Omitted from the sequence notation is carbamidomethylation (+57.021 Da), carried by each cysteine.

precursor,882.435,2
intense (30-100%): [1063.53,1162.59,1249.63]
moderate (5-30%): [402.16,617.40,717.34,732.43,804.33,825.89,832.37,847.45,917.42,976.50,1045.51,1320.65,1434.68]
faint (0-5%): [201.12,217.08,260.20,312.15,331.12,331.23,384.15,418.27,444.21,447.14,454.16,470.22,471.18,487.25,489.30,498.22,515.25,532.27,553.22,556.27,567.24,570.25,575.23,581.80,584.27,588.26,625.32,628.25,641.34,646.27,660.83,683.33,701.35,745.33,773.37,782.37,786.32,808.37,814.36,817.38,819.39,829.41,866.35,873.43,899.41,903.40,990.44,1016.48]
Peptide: ISENASVSEDDKASALK, probability 99%
Theoretical neutral mass: 1762.8585 Da
Intensity explained: 81%
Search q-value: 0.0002
Protein: Uncharacterized protein (PPAR00522_LOCUS9772, A0A7S0V3W5)
Precursor neutral mass: 1762.855 Da
Annotated peaks:
- y10, 1063.53
- y12, 1249.63
- y11, 1162.59
- y13, 1320.65
- y9, 976.50
- y8, 847.45
- y6, 617.40
- b9, 917.42
- y10-H2O, 1045.51
- y7, 732.43
- internal SENA, 402.16
- y16++, 825.89
- y5, 489.30
- y4, 418.27
- b6-H2O, 584.27
- b5, 515.25
- internal SEN, 331.12
- b9-H2O, 899.41
- precursor-H2O++, 873.43
- y13++, 660.83
- b7-H2O, 683.33
- y16-NH3++, 817.38
- b7, 701.35
- y15-H2O++, 773.37
- b4, 444.21
- y11++, 581.80
- b3-H2O, 312.15
- b5-NH3, 498.22
- internal SEDD, 447.14
- y15++, 782.37
- y12++, 625.32
- y3, 331.23
- b2, 201.12
- y2, 260.20
- a5, 487.25
- internal SE, 217.08
- y10++, 532.27

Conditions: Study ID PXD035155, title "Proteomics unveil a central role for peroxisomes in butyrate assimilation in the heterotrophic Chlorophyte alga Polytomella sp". The analysed material came from Polytomella sp. SAG 198.80. The study asks which metabolic pathways let the non-photosynthetic green alga Polytomella sp. assimilate butyrate, a volatile fatty acid found in dark fermentation effluents. Cells were grown on acetate or butyrate at 1 gC/L, sampled in exponential phase and compared by label-free quantitative proteomics, with three biological replicates per carbon source. Sample conditions: strain: SAG 198.80; material: cells; medium: HAP medium with acetate (1 gC/L); time: exponential growth phase. The sample was digested using trypsin. Instrument used: Q Exactive HF.